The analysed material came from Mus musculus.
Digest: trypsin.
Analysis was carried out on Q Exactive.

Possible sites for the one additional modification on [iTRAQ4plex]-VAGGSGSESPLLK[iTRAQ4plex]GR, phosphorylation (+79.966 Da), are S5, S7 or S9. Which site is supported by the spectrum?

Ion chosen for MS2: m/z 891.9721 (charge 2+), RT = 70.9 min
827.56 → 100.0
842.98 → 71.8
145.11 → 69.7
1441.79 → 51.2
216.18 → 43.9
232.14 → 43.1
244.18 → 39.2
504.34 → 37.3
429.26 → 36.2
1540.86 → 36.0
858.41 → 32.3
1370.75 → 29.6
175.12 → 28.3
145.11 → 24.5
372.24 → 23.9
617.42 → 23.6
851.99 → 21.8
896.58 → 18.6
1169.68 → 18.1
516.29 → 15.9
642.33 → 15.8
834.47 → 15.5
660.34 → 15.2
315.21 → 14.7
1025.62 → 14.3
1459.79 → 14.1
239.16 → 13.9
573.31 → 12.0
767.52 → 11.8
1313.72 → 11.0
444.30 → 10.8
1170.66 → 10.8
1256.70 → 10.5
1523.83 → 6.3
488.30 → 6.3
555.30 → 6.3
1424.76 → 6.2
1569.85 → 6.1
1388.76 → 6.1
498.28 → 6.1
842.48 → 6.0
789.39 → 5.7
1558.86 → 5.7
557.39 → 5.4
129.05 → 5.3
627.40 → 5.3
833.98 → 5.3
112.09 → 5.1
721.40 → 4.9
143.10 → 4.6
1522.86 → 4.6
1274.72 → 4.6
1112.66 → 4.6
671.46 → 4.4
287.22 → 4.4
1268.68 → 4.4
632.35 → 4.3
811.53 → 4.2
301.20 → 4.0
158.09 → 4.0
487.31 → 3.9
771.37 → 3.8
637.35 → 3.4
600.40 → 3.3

Result: site S9, [iTRAQ4plex]-VAGGSGSES[Phospho]PLLK[iTRAQ4plex]GR. Localization to S9 is in line with b7 at 660.34 and b8 at 789.39; localization to S7 is not. Supporting ion data: b5 at 516.29, b6 at 573.31 and b7 at 660.34. Fit: S9, not S5.

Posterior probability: 99%
Fragment assignments: 175.12 is y1 | 232.14 is y2 | 504.34 is y3 | 617.42 is y4 | 827.56 is y6 | 244.18 is b1 | 315.21 is b2 | 372.24 is b3 | 429.26 is b4 | 516.29 is b5 | 573.31 is b6 | 660.34 is b7 | 789.39 is b8 | 158.09 is y1-NH3 | 487.31 is y3-NH3 | 600.40 is y4-NH3 | 896.58 is y7-H3PO4 | 1025.62 is y8-H3PO4 | 1112.66 is y9-H3PO4 | 1169.68 is y10-H3PO4 | 1256.70 is y11-H3PO4 | 1313.72 is y12-H3PO4 | 1370.75 is y13-H3PO4 | 1441.79 is y14-H3PO4 | 721.40 is y14-H3PO4^2 | 498.28 is b5-H2O | 555.30 is b6-H2O | 642.33 is b7-H2O | 771.37 is b8-H2O | 858.41 is b9-H3PO4 | 216.18 is a1 | 287.22 is a2 | 488.30 is a5 | 632.35 is a7 | 842.98 is precursor-H3PO4^2 | 112.09 is imm R-NH3 | 145.11 is whole tag